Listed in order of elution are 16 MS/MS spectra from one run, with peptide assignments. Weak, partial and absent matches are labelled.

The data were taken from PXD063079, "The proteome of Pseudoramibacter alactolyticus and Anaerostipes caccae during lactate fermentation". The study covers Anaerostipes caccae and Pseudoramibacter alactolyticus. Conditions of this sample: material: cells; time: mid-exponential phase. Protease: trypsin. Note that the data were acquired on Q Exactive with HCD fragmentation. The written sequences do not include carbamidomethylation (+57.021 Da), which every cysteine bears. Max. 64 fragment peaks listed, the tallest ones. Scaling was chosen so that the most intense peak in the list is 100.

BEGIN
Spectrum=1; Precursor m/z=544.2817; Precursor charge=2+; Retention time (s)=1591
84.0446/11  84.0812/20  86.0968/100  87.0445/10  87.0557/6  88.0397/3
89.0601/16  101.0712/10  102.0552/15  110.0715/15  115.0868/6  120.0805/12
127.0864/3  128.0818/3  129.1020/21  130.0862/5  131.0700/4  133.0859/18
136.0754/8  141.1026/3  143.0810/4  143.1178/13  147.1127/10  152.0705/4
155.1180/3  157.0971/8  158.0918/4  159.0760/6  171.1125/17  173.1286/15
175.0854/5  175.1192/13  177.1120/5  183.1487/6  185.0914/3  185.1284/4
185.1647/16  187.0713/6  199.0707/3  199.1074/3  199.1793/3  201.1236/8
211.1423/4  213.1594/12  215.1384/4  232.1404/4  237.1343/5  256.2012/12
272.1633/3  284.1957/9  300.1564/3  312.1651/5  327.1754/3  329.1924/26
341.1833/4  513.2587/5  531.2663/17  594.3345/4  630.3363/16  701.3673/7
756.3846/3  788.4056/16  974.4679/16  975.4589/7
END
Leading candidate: LGESAVW[+15.9949]PGR - 0.75
Labelled peaks: y1 +R (175.1192) | y2 +G (232.1404) | y3 +P (329.1924) | y4 +W[+15.9949] (531.2663) | y5 +V (630.3363) | y6 +A (701.3673) | y7 +S (788.4056) | y9 +GE (974.4679) | b2 +LG (171.1125) | b3 +E (300.1564) | y1-17 (158.0918) | y3-17 (312.1651) | y4-18 (513.2587) | a2 (143.1178) | a3 (272.1633) | int. SA (159.0760) | int. GE (187.0713) | immonium E-18 (84.0446) | immonium L/I (86.0968) | immonium E (102.0552)

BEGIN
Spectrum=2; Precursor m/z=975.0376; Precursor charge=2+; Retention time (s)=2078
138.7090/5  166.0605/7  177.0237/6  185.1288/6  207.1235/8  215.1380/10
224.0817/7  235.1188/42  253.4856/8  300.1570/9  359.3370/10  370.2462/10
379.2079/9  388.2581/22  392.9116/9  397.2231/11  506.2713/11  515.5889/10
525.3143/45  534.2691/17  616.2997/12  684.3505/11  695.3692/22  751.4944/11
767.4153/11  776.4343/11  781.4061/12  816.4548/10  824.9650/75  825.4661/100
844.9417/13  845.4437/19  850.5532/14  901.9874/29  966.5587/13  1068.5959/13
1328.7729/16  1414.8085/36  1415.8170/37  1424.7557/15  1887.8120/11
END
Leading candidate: IADPHSSFKDVLLHQLK at M+1 - 0.99
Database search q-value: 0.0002
From protein: Oxidoreductase NAD-binding domain protein (HMP0721_1770, E6MID5)
Order not shown by the fragments: I1-A2, S6-D10, L16-K17
Labelled peaks: y3 +QLK (388.2581) | y4 +H (525.3143) | y6 +LL (751.4944) | y7 +V (850.5532) | y12 (1414.8085) | y13^2 +H (776.4343) | y14^2 +P (824.9650) | b2 +IA (185.1288) | b3 +D (300.1570) | b5 +PH (534.2691) | b15^2 (844.9417) | y3-18 (370.2462) | y14-17^2 (816.4548) | a5 (506.2713) | int. LHQ (379.2079) | int. PHSSFK (684.3505) | y14^2 13C (825.4661) | b15^2 13C (845.4437) | y12 13C (1415.8170)

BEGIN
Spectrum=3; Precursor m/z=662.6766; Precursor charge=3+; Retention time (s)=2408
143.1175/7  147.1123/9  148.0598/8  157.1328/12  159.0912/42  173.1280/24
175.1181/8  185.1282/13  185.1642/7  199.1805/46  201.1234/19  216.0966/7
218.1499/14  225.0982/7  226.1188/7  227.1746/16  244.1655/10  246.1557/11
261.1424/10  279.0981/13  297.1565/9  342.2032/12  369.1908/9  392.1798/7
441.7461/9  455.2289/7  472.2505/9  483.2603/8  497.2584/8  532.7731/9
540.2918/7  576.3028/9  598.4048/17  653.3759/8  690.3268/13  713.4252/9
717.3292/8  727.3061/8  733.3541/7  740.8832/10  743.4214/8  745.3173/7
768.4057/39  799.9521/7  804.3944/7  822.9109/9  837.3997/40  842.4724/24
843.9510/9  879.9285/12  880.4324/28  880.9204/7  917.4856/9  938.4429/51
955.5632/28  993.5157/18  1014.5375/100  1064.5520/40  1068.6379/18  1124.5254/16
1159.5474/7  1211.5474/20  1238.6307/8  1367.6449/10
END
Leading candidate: LLDYIESHPGFIQPEAR at M+1 - 0.99
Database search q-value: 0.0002
From protein: Methionine--tRNA ligase (metG, E6MIK2)
Order not shown by the fragments: I5-E6, G10-Q13, P14-E15
Labelled peaks: y1 +R (175.1181) | y2 +A (246.1557) | y4 +PE (472.2505) | y8 (917.4856) | y9 +P (1014.5375) | y10^2 +H (576.3028) | y11 +S (1238.6307) | y13^2 +IE (740.8832) | y15^2 +DY (879.9285) | b2 +LL (227.1746) | b3 +D (342.2032) | y4-17 (455.2289) | a2 (199.1805) | int. LDY (392.1798) | y15^2 13C (880.4324)

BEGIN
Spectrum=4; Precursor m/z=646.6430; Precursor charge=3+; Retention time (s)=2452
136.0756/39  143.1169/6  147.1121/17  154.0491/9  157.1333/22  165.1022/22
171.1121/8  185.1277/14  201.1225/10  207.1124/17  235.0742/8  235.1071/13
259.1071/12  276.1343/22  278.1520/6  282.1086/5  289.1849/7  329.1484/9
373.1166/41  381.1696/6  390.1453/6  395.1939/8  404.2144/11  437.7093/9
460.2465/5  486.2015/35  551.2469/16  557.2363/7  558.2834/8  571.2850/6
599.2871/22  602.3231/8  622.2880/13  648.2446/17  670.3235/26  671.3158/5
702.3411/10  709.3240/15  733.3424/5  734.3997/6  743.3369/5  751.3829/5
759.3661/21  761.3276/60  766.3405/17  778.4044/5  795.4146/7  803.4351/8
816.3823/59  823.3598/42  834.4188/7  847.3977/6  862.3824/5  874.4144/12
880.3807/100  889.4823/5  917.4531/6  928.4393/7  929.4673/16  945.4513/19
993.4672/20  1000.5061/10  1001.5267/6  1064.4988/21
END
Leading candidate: MDTVEANLALGFEEDQR - 0.45
Labelled peaks: y6 (823.3598) | y7 +G (880.3807) | y8 +L (993.4672) | y9 +A (1064.4988) | b7 (761.3276) | b8 +L (874.4144) | b9 +A (945.4513) | y7-18 (862.3824)

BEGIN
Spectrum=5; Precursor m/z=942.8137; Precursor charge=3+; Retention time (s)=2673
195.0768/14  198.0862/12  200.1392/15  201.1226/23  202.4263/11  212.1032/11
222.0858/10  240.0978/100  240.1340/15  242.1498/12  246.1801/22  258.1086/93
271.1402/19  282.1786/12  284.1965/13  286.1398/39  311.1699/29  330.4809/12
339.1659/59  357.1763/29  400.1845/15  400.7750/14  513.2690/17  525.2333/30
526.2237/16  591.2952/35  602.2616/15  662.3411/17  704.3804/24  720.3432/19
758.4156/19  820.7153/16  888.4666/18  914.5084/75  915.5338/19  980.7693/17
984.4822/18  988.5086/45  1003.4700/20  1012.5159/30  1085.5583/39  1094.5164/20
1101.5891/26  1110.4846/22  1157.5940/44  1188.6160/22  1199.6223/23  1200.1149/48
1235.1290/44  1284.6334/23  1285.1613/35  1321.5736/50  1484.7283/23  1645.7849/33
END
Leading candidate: EQVADLFTDYTKEKNEPIISEEVK at M+1 - 0.90
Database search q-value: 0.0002
From protein: Putative iron-sulfur cluster-binding protein (HMP0721_2473, E6MKD7)
Order not shown by the fragments: E1-Q2, D5-L6, F7-K14, N15-E16, P17-I18, S20-E22, V23-K24
Labelled peaks: y2 +VK (246.1801) | y5 +SEE (591.2952) | y6 +I (704.3804) | y8 +PI (914.5084) | y10 +NE (1157.5940) | y18^2 (1085.5583) | y20^2 +DL (1199.6223) | y21^2 +A (1235.1290) | y22^2 +V (1284.6334) | b2 +EQ (258.1086) | b3 +V (357.1763) | b2-18 (240.0978) | b3-18 (339.1659) | b5-18 (525.2333) | b5-17 (526.2237) | int. IS (201.1226) | int. VAD (286.1398) | y20^2 13C (1200.1149)

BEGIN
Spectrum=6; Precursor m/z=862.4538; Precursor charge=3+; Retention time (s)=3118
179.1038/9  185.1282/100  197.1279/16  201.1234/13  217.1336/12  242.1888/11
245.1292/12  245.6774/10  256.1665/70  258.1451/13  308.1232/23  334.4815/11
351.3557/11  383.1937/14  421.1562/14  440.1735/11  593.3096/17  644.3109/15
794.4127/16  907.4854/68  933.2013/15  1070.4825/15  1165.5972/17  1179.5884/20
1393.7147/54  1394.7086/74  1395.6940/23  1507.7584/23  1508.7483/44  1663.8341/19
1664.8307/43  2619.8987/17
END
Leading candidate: ALAISGYMIGVNPFNQPGVESYKK at M+2 - 0.85
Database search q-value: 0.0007
From protein: Glucose-6-phosphate isomerase (pgi, E6ME30)
Order not shown by the fragments: A1-L2, I4-I9, G10-V11, P13-Q16, P17-K24
Labelled peaks: y8 (907.4854) | y12 (1393.7147) | y13 +N (1507.7584) | y15 +GV (1663.8341) | b2 +AL (185.1282) | b3 +A (256.1665) | int. IS (201.1234) | int. PF-28 (217.1336) | int. PF (245.1292) | int. ISG (258.1451) | int. SGY (308.1232) | int. PGVE (383.1937) | y12 13C (1394.7086) | y15 13C (1664.8307)

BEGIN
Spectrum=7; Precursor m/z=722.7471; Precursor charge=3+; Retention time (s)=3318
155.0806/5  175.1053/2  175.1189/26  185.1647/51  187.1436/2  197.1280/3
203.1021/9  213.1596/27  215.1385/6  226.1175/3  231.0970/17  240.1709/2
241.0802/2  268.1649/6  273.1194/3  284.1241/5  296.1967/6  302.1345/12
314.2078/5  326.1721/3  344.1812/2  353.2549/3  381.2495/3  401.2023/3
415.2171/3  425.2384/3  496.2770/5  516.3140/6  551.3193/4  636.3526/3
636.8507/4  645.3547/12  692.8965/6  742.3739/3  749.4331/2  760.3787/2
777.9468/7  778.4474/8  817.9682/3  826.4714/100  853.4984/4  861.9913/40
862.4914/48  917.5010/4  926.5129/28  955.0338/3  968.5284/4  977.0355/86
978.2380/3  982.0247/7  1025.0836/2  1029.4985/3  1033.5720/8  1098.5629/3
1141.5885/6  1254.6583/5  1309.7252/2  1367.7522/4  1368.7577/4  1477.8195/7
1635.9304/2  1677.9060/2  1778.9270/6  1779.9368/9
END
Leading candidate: VLTEAPGIILLERDELLDR at M+1 - 0.99
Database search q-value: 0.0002
From protein: ACT domain protein (HMP0721_2374, E6MK38)
Order not shown by the fragments: L10-R13, L16-D18
Labelled peaks: y1 +R (175.1189) | y4 +LLD (516.3140) | y5 +E (645.3547) | y6 +D (760.3787) | y10^2 (636.3526) | y11^2 +I (692.8965) | y12^2 +I (749.4331) | y13^2 +G (777.9468) | y14^2 +P (826.4714) | y15^2 +A (861.9913) | y16^2 +E (926.5129) | y17^2 +T (977.0355) | y18^2 +L (1033.5720) | b2 +VL (213.1596) | b3 +T (314.2078) | y2-17 (273.1194) | y6-18 (742.3739) | y9-17 (1141.5885) | y10-17 (1254.6583) | y11-17 (1367.7522) | y16-18^2 (917.5010) | y17-17^2 (968.5284) | b3-18 (296.1967) | b4-18 (425.2384) | b5-18 (496.2770) | a2 (185.1647) | int. PG (155.0806) | int. LT-28 (187.1436) | int. LT-18 (197.1280) | int. TE-28 (203.1021) | int. LT (215.1385) | int. APG (226.1175) | int. TE (231.0970) | int. PGI (268.1649) | int. TEA-18 (284.1241) | int. TEA (302.1345) | int. LTE-18 (326.1721) | int. LTE (344.1812) | int. PGII (381.2495) | int. LTEA (415.2171) | y10^2 13C (636.8507) | y13^2 13C (778.4474) | y15^2 13C (862.4914) | y11-17 13C (1368.7577)

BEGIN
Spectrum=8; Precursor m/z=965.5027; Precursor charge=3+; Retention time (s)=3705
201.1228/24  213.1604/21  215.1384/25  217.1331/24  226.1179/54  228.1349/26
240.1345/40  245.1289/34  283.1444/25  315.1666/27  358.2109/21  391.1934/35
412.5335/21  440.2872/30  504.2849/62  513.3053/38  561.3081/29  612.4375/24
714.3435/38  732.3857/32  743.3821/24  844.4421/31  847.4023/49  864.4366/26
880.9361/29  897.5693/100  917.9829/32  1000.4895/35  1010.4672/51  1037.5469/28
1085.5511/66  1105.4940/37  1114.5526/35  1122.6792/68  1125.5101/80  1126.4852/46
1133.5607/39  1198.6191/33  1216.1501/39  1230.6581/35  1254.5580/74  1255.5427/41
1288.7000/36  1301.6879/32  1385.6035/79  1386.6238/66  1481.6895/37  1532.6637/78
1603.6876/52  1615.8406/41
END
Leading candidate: KLIVATGTLPQPAAFMEDYDEVITDR at M+1 - 0.90
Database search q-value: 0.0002
From protein: Pyridine nucleotide-disulfide oxidoreductase (HMP0721_0062, E6MDI0)
Order not shown by the fragments: K1-L9, P10-Q11, P12-A13, E21-V22, T24-R26
Labelled peaks: y3 +TDR (391.1934) | y4 +I (504.2849) | y6 +EV (732.3857) | y7 +D (847.4023) | y8 +Y (1010.4672) | y9 +D (1125.5101) | y10 +E (1254.5580) | y11 +M (1385.6035) | y12 +F (1532.6637) | y13 +A (1603.6876) | b9 (897.5693) | b11 +PQ (1122.6792) | b9-18^2 (440.2872) | int. PAA (240.1345)

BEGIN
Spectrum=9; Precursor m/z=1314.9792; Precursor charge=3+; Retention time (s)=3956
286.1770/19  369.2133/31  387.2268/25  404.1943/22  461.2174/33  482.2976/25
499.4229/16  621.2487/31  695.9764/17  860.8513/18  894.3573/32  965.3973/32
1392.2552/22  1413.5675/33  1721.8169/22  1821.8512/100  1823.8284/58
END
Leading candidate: SVVTLTKDN[+0.9840]FESEVLQSNKPVLVDFWASWCGPCK at M+1 - 0.35; alternatively SVVTLTKDNFESEVLQSN[+0.9840]KPVLVDFWASWCGPCK at M+1 - 0.30; alternatively SVVTLTKDNFESEVLQSNKPVLVDFWASWCGPCK at M+2 - 0.15; alternatively SVVTLTKDNFESEVLQ[+0.9840]SNKPVLVDFWASWCGPCK at M+1 - 0.10
The 1 Da shift has two readings: isotope or deamidation.
From protein: Thioredoxin (trxA, E6MII7)
Labelled peaks, taking the likeliest candidate: y3 +PCK (404.1943) | y4 +G (461.2174) | y5 +C (621.2487) | y7 +SW (894.3573) | y8 +A (965.3973) | y11 +DFW (1413.5675) | y15 (1821.8512) | y29^2 (1721.8169) | b3 +SVV (286.1770) | b4 +T (387.2268) | b4-18 (369.2133) | b5-18 (482.2976)

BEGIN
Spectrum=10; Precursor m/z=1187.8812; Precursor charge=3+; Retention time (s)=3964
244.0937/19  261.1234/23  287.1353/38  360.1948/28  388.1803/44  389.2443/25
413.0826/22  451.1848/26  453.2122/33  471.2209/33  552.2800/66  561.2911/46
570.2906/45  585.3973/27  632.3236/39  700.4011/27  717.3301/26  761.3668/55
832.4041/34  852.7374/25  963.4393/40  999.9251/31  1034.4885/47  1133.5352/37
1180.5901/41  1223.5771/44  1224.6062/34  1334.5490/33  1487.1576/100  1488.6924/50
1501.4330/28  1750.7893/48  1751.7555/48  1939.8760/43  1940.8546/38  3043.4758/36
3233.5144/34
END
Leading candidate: TGQTTVPYVFFGDHFIGGCDDLVAMAEAGDIEK at M+1 - 0.90
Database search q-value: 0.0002
From protein: Glutaredoxin (HMP0721_0858, E6MFU7)
Order not shown by the fragments: T1-Q3, T5-V6, P7-I16, G17-L22, G29-D30, I31-K33
Labelled peaks: y3 +IEK (389.2443) | y5 +GD (561.2911) | y6 +A (632.3236) | y7 +E (761.3668) | y8 +A (832.4041) | y9 +M (963.4393) | y10 +A (1034.4885) | y11 +V (1133.5352) | y17 (1750.7893) | y27^2 (1487.1576) | b3 +TGQ (287.1353) | b4 +T (388.1803) | b5-18 (471.2209) | b6-18 (570.2906) | b11-17 (1224.6062) | int. AGD (244.0937) | int. PY (261.1234)

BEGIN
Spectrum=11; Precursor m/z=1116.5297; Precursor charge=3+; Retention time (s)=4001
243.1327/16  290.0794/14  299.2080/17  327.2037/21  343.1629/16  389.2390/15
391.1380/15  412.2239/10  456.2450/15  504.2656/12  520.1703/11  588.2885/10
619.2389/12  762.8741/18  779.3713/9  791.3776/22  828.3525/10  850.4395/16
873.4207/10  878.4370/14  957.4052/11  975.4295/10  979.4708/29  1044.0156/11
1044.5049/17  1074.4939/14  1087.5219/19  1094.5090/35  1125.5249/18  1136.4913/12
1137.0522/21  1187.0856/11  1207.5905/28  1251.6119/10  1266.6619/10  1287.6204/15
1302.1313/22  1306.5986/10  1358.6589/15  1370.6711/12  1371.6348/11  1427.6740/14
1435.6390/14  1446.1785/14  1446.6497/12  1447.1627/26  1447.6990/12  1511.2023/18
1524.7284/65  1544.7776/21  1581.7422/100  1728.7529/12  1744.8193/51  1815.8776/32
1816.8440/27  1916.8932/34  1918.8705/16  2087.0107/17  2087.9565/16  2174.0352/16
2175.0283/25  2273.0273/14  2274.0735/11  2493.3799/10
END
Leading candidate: GGVLECETEVVSGLTAYGPGYIDESMKDLEK at M+1 - 0.99
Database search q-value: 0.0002
From protein: Formate acetyltransferase (pflB, E6MHQ6)
Order not shown by the fragments: G1-L4, C6-V10, G13-L14, S25-K27, L29-K31
Labelled peaks: y3 +LEK (389.2390) | y4 +D (504.2656) | y7 +SMK (850.4395) | y8 +E (979.4708) | y9 +D (1094.5090) | y10 +I (1207.5905) | y11 +Y (1370.6711) | y12 +G (1427.6740) | y13 +P (1524.7284) | y13^2 (762.8741) | y14 +G (1581.7422) | y14^2 (791.3776) | y15 +Y (1744.8193) | y16 +A (1815.8776) | y17 +T (1916.8932) | y19 +GL (2087.0107) | y19^2 (1044.0156) | y20 +S (2174.0352) | y20^2 (1087.5219) | y21^2 +V (1137.0522) | y26^2 (1446.1785) | b4 (327.2037) | b5 +E (456.2450) | b10 (1074.4939) | b8-18 (828.3525) | b9-18 (957.4052) | a4 (299.2080) | int. LE (243.1327) | int. EC (290.0794) | int. ECET (520.1703) | y20 13C (2175.0283)

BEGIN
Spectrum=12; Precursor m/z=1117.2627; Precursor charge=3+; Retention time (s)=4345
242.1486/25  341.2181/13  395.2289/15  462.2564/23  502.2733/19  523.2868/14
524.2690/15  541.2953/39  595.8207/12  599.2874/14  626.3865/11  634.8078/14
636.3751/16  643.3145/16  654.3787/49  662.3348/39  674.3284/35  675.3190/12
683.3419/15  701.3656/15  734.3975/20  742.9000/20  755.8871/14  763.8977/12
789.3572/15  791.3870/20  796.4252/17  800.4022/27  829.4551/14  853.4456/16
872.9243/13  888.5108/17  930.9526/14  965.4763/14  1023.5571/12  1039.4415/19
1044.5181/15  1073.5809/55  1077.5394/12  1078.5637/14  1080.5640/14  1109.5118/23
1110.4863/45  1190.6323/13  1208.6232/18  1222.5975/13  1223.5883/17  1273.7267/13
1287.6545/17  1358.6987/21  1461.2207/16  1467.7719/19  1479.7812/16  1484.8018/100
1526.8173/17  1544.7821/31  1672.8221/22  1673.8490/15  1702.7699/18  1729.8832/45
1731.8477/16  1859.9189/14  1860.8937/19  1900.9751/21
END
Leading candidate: QIVAEIPDGATLQLGIGGMPNTVGQLIAESDLK at M+1 - 0.85
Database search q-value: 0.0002
From protein: Butyryl-CoA:acetate CoA-transferase (HMP0721_2252, E6MJR7)
Order not shown by the fragments: Q1-I2, A4-E5, P7-I16, G17-M19, P20-V23, G24-Q25, A28-E29, S30-K33
Labelled peaks: y4 (462.2564) | y6 +AE (662.3348) | y8 +LI (888.5108) | y10 +GQ (1073.5809) | y14 (1484.8018) | y14^2 (742.9000) | y17 +GGM (1729.8832) | b2 +QI (242.1486) | b3 +V (341.2181) | b5 +AE (541.2953) | b6 +I (654.3787) | y14-17 (1467.7719) | b4-17 (395.2289) | b5-18 (523.2868) | b5-17 (524.2690) | b6-18 (636.3751) | b7-17 (734.3975) | b11-18 (1077.5394) | b12-18 (1190.6323) | a6 (626.3865)

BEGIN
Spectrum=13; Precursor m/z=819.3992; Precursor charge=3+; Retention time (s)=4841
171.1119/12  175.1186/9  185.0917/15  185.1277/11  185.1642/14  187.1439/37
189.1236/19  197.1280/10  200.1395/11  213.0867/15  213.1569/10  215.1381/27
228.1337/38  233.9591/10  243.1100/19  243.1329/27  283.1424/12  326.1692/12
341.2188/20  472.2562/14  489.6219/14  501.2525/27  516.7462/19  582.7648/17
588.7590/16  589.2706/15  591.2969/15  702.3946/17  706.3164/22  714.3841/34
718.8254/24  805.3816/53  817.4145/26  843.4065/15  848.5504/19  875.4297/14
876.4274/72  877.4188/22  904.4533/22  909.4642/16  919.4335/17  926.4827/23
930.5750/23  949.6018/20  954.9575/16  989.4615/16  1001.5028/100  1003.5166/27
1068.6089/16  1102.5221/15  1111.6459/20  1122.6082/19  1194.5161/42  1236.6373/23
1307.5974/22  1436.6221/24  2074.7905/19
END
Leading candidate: AGNKGYDVACSAIEM[+15.9949]INLIETIG at M+1 - 0.75; alternatively AGNKGYDVACSAIEM[+15.9949]IN[+0.9840]LIETIG - 0.10
The 1 Da shift has two readings: isotope or deamidation.
From protein: 6,7-dimethyl-8-ribityllumazine synthase (ribH, E6MEE5)
Labelled peaks, taking the likeliest candidate: y2 +IG (189.1236) | b3 +AGN (243.1100) | b6 +KGY (591.2969) | b7 +D (706.3164) | b8 +V (805.3816) | b9 +A (876.4274) | b12 +CSA (1194.5161) | b13 +I (1307.5974) | b14 +E (1436.6221) | b14^2 (718.8254) | y2-18 (171.1119) | b12-18^2 (588.7590) | int. INL (341.2188)

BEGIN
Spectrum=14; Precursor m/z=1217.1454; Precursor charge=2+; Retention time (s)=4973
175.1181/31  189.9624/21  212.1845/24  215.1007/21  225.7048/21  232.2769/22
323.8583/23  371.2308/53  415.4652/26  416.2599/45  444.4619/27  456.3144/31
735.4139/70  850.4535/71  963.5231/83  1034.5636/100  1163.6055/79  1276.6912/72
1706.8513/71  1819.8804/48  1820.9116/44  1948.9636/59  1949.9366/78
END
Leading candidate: LSIGIENSN[+0.9840]DLLEALDTAFAAVR - 0.55; alternatively LSIGIENSNDLLEALDTAFAAVR at M+1 - 0.25; alternatively LSIGIEN[+0.9840]SNDLLEALDTAFAAVR - 0.05
The 1 Da shift has two readings: isotope or deamidation.
From protein: O-acetylhomoserine aminocarboxypropyltransferase/cysteine synthase (HMP0721_1186, E6MGQ3)
Labelled peaks, taking the likeliest candidate: y1 +R (175.1181) | y4 +AAV (416.2599) | y7 +TAF (735.4139) | y8 +D (850.4535) | y9 +L (963.5231) | y10 +A (1034.5636) | y11 +E (1163.6055) | y12 +L (1276.6912) | y16 (1706.8513) | y17 +N (1820.9116) | y18 +E (1949.9366) | b4 (371.2308)

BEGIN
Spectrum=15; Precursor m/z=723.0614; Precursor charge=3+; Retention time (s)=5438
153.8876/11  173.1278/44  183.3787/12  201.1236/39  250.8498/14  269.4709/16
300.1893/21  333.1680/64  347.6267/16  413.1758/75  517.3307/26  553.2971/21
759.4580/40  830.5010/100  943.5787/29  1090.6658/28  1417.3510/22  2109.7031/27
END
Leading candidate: SIVEYGLADQFIAEIASVIK at M+1 - 0.90
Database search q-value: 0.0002
From protein: Fructose-1,6-bisphosphatase class 3 (fbp, E6MHN4)
Order not shown by the fragments: S1-I2, E4-Q10, E14-I15, A16-K20
Labelled peaks: y5 (517.3307) | y7 +EI (759.4580) | y8 +A (830.5010) | y9 +I (943.5787) | y10 +F (1090.6658) | b2 +SI (201.1236) | b3 +V (300.1893) | a2 (173.1278)

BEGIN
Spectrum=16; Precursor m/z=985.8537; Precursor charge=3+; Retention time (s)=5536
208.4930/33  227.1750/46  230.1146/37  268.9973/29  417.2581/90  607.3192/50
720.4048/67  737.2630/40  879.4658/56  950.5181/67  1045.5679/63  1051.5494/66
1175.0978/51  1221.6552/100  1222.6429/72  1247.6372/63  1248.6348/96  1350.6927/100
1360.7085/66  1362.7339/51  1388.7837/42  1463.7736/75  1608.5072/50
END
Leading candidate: VLQEHLPDLMALMIEGITASLFDNRK at M+1 - 0.90
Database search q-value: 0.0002
From protein: Peptidase M16 inactive domain protein (HMP0721_0446, E6MEL3)
Order not shown by the fragments: V1-H5, P7-L9, M10-A11, G16-I17, S20-D23, N24-K26
Labelled peaks: y3 +NRK (417.2581) | y7 (879.4658) | y8 +A (950.5181) | y9 +T (1051.5494) | y11 +GI (1221.6552) | y12 +E (1350.6927) | y13 +I (1463.7736) | b5 (607.3192) | b6 +L (720.4048) | b9 +PDL (1045.5679) | b11 +MA (1247.6372) | b12 +L (1360.7085) | b11 13C (1248.6348)